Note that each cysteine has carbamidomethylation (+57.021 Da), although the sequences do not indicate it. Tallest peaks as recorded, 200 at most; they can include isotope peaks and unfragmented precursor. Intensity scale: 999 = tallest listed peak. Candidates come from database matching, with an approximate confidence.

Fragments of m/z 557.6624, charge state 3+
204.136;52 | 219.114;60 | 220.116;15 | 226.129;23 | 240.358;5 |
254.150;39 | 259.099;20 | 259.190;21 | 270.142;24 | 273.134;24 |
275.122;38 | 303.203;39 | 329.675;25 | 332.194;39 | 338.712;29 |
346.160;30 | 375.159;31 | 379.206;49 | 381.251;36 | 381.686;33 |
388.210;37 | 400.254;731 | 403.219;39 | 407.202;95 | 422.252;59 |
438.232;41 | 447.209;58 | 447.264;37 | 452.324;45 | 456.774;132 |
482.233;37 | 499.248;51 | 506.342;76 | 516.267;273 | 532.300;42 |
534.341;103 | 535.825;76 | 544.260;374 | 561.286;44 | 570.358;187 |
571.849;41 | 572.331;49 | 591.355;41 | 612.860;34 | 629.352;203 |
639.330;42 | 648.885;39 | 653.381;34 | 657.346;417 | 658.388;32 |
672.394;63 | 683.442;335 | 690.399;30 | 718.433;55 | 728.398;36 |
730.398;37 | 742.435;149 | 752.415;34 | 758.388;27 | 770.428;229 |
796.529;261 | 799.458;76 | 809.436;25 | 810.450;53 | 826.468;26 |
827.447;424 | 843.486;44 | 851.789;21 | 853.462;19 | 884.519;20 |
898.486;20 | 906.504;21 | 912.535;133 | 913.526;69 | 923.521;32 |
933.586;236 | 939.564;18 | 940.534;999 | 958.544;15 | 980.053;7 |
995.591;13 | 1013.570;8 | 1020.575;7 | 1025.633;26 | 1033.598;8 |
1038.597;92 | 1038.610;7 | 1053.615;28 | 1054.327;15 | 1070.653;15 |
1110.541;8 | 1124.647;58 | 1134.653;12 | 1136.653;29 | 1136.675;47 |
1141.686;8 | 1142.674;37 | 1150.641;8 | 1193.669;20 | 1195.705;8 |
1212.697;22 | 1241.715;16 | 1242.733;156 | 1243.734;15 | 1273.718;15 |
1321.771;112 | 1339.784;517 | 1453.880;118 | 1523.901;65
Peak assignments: y2 (204.136); b2 (219.114); b2+i (220.116); internal-PVG (254.150); internal-PTA (270.142); y3 (303.203); b3 (332.194); internal-AHH (346.160); internal-LGLP (381.251); internal-HHI (388.210); y4 (400.254); internal-PTAH (407.202); b8²⁺ (438.232); internal-TAHH (447.209); y13³⁺ (447.264); y10²⁺ (535.825); internal-PTAHH (544.260); y6 (570.358); y12-H2O²⁺ (612.860); internal-PTAHHI (657.346); y7 (683.442); y14-NH3²⁺ (718.433); y8 (796.529); y9 (933.586); y10-NH3 (1053.615); y10 (1070.653); y11-NH3 (1124.647); y11 (1141.686); y12 (1242.733); y12+i (1243.734); y13-H2O (1321.771); y13 (1339.784); y15 (1523.901)
Candidate sequences:
- FALPTAHHILGLPVGK	99%
Theoretical neutral mass: 1669.9668 Da
Precursor mass error: -0.9 ppm
Matched intensity: 47%
Protein's organism: Mus musculus
Observed mass: 1669.965 Da
Stretches of unproven order: G11-L12, G15-K16

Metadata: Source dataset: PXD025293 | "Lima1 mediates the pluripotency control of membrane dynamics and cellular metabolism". Taxon: Mus musculus. Sample details: treatment: proximity-dependent biotinylation of Lima1 interactors; extract: anti-biotin antibody enrichment of biotinylated peptides. Protein cleavage by trypsin. Spectrometer: timsTOF Pro. Fragment m/z values are singly charged equivalents where a charge could be assigned, and as recorded otherwise.